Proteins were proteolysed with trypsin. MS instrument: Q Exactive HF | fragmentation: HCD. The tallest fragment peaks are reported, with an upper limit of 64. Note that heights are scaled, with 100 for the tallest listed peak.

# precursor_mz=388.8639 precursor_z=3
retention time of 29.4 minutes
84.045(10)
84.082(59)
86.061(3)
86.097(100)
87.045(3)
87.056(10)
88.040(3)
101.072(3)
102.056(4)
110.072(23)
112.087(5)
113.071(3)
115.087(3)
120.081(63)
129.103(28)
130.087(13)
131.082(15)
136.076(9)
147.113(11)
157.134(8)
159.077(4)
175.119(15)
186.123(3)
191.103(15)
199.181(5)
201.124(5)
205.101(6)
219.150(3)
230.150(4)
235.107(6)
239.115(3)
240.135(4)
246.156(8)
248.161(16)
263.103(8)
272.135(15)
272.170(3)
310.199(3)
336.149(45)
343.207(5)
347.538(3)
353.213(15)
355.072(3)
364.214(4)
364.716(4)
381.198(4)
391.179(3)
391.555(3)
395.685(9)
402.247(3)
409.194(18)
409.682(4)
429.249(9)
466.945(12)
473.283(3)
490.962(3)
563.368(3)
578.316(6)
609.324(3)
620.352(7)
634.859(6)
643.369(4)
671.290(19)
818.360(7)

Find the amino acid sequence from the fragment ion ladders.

Precursor (3+) at m/z 388.8639: neutral mass 1163.570 Da.

y series, C-terminal end first, starting from the mass of water plus a proton (19.018):
y1 147.113: +128.095 = K
y2 248.161: +101.048 = T
y? 609.324: +361.163 = an unresolved gap
From: last y ion; to: whole peptide (MH+); difference: 555.25 = an unresolved gap

The b series goes from the N-terminus, and its starting value is a proton (1.007):
b2 272.135: +271.128 = a gap (could be D + R, in either order)
b3 409.194: +137.059 = H
b5 671.290: +262.096 = a gap (could be D + F, or M + M, in either order)
b6 818.360: +147.070 = F
Gap from the last b ion to MH+ - H2O: 328.21 = an unresolved gap

Across the two ladders, b 409.194 to the complement of y 609.324: 147.07 = F
Across the two ladders, b 671.290 to the complement of y 609.324: 115.03 = D
Across the two ladders, b 818.360 to the complement of y 248.161: 99.06 = V

Reading, N- to C-terminus: [271.128 Da]HFDFVTK (unresolved stretches are given as masses).

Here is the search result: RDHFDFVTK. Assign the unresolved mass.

Gap 271.128 -> RD (271.128)
The whole peptide comes to 1163.572 Da, against 1163.570 measured.

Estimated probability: 99%
Peak annotations: 147.113 [y1] | 248.161 [y2] | 609.324 [y5] | 272.135 [b2] | 409.194 [b3] | 205.101 [b3^2] | 671.290 [b5] | 336.149 [b5^2] | 818.360 [b6] | 409.682 [b6^2] | 129.103 [y1-18] | 130.087 [y1-17] | 230.150 [y2-18] | 381.198 [a3] | 84.082 [K-17 immonium] | 88.040 [D immonium] | 110.072 [H immonium] | 112.087 [R-17 immonium] | 120.081 [F immonium]